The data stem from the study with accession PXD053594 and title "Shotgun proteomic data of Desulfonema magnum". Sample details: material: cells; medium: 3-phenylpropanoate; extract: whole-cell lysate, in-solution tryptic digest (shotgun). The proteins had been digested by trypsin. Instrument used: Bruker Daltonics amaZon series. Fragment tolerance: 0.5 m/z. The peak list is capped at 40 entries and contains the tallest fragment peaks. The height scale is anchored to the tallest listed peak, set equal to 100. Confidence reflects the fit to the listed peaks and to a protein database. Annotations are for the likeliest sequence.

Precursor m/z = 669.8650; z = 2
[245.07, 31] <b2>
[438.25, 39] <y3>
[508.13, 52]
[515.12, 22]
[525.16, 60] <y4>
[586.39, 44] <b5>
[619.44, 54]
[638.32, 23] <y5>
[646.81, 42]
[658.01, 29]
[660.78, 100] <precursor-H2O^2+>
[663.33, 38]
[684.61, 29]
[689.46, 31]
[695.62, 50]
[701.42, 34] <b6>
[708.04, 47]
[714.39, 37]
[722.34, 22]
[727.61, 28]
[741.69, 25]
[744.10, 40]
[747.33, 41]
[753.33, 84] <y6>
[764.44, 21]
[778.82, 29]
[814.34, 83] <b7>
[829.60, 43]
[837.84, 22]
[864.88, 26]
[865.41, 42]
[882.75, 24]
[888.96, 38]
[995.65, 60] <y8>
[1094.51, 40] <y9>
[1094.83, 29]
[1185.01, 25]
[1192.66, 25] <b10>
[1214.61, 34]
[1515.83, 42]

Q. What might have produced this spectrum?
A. MLVLEDLSQYK [99%]

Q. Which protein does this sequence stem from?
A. AMP-binding enzyme (dnm_063620, A0A975BRD5), residues 290 to 300.

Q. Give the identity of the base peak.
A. It is precursor-H2O^2+ at m/z 660.78: the whole peptide after loss of water.

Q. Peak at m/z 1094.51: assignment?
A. The peak at m/z 1094.51 is the ion y9, which here means the last 9 residues (VLEDLSQYK), charge 1+.

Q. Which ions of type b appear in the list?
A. b2, b5, b6, b7 and b10.